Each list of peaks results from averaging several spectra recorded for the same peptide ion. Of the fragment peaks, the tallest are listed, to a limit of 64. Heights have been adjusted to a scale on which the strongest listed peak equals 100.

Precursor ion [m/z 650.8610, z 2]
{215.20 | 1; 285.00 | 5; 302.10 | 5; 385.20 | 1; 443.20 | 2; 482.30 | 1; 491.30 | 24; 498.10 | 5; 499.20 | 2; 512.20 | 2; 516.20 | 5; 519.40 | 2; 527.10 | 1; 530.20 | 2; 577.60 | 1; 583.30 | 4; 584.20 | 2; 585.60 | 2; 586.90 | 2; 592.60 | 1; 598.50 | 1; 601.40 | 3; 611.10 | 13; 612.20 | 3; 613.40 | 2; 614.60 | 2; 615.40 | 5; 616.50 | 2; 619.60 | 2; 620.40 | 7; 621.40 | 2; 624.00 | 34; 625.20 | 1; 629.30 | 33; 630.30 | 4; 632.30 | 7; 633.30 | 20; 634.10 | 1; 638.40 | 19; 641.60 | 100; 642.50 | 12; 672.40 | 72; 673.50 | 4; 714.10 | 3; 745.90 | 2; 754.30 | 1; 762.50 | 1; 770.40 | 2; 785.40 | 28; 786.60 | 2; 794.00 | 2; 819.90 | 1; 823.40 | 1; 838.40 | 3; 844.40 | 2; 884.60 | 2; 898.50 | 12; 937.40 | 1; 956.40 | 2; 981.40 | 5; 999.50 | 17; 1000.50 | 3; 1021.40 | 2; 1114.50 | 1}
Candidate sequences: {"WDTLLPDLISK": "firm, 99%"}
Modifications: none; Backbone bonds with an ion: 4 of 10; Taxon: Schizosaccharomyces pombe
Fragment assignments:
* 285.00 = b2-NH3
* 302.10 = b2
* 491.30 = y9-H2O²⁺
* 498.10 = b4-H2O
* 499.20 = b4-H2O iso1
* 516.20 = b4
* 629.30 = b5
* 630.30 = b5 iso1
* 641.60 = precursor-H2O²⁺
* 672.40 = y6
* 673.50 = y6 iso1
* 785.40 = y7
* 786.60 = y7 iso1
* 898.50 = y8
* 999.50 = y9
* 1000.50 = y9 iso1

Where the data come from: The origin of the sample is Schizosaccharomyces pombe. Fragmentation: CID. Low-resolution MS/MS; allow 0.5 m/z on fragment masses.